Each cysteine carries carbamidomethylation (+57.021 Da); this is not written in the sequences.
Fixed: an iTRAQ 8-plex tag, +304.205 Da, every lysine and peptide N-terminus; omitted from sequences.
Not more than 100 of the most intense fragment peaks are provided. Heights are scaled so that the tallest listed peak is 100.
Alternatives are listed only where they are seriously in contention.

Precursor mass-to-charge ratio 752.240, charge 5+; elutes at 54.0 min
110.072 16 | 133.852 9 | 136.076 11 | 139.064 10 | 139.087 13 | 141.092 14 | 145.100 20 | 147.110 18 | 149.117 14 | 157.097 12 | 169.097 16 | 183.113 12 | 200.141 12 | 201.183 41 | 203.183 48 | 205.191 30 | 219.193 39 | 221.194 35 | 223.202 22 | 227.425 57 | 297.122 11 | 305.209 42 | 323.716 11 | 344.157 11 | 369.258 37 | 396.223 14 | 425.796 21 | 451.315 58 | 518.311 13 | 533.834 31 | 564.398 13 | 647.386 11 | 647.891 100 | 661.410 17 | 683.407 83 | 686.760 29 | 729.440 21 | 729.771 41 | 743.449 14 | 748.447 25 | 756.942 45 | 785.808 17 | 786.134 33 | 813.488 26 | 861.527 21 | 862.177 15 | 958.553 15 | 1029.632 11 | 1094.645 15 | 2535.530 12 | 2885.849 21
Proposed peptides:
1. KISELDAFLKEPALNEANLSN[Ammonia-loss]LK (0.75)
Neutral mass: 3756.164 Da
Assigned peaks: {"y(1)": 451.315, "y(2)": 564.398, "y(3)": 661.410, "y(4)": 748.447, "y(5)": 861.527, "b(1)^2": 369.258, "b(2)^2": 425.796, "b(4)^2": 533.834, "b(6)^2": 647.891, "b(7)^2": 683.407, "b(8)^2": 756.942, "b(9)^2": 813.488, "b(10)^2": 1029.632, "b(10)^3": 686.760, "b(11)^3": 729.771, "b(13)^3": 785.808, "y(6)-NH3": 958.553, "int(PA)": 169.097, "int(PALN)": 396.223, "whole tag": 305.209}

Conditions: The sample was sourced from Capra hircus. Sample conditions: strain: Anhui white goat; material: ovary; itraq mix: prepubertal and pubertal ovaries. The sample was digested using trypsin. The mass spectrometer was Q Exactive HF.